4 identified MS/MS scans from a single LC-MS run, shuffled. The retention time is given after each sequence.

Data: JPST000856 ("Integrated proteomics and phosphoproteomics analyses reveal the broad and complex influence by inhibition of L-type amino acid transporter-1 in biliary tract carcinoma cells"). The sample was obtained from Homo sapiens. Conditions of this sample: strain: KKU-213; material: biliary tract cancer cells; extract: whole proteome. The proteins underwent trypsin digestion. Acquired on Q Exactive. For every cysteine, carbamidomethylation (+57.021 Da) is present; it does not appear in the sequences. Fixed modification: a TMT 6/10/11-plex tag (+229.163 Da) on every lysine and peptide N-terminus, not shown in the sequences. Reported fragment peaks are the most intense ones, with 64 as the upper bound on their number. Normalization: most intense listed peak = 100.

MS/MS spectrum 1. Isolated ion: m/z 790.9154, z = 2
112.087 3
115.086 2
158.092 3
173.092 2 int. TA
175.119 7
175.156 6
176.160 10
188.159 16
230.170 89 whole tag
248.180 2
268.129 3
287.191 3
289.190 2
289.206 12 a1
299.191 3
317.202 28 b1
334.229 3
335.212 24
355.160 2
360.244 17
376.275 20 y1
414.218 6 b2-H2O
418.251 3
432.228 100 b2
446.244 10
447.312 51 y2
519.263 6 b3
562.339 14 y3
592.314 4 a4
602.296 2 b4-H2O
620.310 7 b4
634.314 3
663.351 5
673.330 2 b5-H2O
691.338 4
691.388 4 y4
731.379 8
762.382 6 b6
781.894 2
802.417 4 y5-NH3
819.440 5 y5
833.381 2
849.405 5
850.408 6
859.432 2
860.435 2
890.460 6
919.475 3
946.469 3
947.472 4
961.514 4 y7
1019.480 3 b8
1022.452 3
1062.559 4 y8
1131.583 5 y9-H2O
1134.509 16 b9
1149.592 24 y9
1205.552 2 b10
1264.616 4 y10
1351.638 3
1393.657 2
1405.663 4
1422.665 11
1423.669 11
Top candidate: SN[Deamidated]STAAQEDAK
Chance of being right: 99%
Alternative assignments: n/a
Eluted at 48.1 min

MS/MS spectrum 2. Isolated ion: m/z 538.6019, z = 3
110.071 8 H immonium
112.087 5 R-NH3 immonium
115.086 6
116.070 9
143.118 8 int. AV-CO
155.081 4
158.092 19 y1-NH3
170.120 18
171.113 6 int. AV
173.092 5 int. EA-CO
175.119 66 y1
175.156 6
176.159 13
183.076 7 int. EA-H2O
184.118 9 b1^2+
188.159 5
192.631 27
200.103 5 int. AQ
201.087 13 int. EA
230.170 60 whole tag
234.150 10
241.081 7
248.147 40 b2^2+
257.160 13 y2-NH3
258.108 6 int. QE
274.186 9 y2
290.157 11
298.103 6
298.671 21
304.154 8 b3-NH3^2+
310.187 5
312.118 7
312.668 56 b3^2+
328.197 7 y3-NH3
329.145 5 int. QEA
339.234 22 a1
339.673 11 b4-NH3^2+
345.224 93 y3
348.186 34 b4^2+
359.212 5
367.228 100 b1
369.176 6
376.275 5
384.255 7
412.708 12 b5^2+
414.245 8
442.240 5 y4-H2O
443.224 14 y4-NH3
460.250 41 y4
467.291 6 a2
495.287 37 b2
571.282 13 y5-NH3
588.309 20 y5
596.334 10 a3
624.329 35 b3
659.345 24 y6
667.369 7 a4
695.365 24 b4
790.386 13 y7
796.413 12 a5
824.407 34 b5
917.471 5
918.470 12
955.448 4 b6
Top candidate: HQEAEMAQN[Deamidated]AVR
Chance of being right: 99%
Alternative assignments: n/a
Eluted at 44.2 min

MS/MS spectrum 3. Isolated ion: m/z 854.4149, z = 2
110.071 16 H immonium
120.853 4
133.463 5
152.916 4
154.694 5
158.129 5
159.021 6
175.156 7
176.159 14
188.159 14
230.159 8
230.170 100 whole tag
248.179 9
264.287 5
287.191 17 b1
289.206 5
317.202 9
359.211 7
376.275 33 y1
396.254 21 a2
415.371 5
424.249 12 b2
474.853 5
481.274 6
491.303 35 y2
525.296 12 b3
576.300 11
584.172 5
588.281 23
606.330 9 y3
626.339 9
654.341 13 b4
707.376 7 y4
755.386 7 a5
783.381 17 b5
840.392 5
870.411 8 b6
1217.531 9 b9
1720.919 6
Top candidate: GHTEESMTN[Deamidated]DK
Chance of being right: 99%
Alternative assignments: n/a
Eluted at 46.1 min

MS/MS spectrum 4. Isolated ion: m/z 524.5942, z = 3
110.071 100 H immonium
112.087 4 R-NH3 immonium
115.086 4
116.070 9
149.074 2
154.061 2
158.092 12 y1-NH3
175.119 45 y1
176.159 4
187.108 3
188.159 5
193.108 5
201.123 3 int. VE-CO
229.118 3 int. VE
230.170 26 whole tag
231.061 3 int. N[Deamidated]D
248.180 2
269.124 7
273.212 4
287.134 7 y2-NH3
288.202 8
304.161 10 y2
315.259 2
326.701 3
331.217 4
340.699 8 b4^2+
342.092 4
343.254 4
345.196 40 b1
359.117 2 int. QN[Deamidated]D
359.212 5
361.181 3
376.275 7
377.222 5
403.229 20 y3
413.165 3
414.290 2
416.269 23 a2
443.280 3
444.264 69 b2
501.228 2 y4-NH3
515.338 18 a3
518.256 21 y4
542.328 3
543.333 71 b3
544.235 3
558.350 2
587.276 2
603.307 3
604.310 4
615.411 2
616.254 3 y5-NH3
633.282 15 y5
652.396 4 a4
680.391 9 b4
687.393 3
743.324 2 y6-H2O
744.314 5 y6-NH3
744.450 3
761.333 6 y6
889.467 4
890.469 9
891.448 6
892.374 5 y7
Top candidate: DVVHMQN[Deamidated]DVER
Chance of being right: 99%
Alternative assignments: n/a
Eluted at 59.2 min